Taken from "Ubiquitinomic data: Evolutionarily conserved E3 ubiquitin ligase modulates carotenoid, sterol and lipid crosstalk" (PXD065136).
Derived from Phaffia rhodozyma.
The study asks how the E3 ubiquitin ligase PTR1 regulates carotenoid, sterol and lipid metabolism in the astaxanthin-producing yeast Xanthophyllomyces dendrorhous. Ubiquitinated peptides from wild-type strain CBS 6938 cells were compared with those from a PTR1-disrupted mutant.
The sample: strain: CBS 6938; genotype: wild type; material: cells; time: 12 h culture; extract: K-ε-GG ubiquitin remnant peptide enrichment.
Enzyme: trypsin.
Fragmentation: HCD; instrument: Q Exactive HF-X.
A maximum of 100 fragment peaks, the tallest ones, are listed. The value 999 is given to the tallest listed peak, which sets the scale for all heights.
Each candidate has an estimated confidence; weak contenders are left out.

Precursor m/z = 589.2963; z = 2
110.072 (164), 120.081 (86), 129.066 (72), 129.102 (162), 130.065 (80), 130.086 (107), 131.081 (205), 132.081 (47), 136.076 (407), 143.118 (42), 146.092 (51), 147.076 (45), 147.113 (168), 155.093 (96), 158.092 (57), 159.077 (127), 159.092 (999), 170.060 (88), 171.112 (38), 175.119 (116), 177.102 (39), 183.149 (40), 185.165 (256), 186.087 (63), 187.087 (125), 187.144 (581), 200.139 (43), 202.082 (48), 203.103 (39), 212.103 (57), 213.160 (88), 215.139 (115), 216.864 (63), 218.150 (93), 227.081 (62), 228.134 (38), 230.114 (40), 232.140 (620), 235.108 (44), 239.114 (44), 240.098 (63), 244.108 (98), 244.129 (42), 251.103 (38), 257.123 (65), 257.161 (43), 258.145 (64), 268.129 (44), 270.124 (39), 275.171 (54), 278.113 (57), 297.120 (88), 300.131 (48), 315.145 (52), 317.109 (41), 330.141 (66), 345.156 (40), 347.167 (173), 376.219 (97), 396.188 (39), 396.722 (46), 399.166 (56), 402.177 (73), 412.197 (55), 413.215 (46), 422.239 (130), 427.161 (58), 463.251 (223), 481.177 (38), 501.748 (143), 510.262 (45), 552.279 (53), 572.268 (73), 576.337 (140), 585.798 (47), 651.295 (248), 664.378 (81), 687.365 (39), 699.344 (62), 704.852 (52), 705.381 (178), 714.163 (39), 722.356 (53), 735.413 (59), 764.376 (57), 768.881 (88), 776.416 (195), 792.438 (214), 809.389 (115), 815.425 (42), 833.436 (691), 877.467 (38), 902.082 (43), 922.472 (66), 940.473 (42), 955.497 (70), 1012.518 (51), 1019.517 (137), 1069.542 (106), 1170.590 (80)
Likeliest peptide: SAWGAELSTQK 0.99
Modified residues: none
Molecular formula: C51H80N14O18
Precursor error: +0.5 ppm
Protein match: 26S proteasome regulatory subunit RPN1 (A0A0F7SQA7)
Location: 125-135
Protein's organism: Phaffia rhodozyma
Precursor neutral mass: 1176.578 Da
Order taken from the database: S1-A2
Ions assigned: 129.102 -> y1-H2O | 130.086 -> y1-NH3 | 131.081 -> a2 | 147.113 -> y1 | 159.077 -> b2 | 159.092 -> W immonium | 257.161 -> y2-H2O | 258.145 -> y2-NH3 | 275.171 -> y2 | 315.145 -> AWG internal | 345.156 -> b3 | 376.219 -> y3 | 402.177 -> b4 | 463.251 -> y4 | 501.748 -> y9-NH3^2 | 510.262 -> y9^2 | 576.337 -> y5 | 687.365 -> y6-H2O | 705.381 -> y6 | 776.416 -> y7 | 815.425 -> y8-H2O | 833.436 -> y8 | 1019.517 -> y9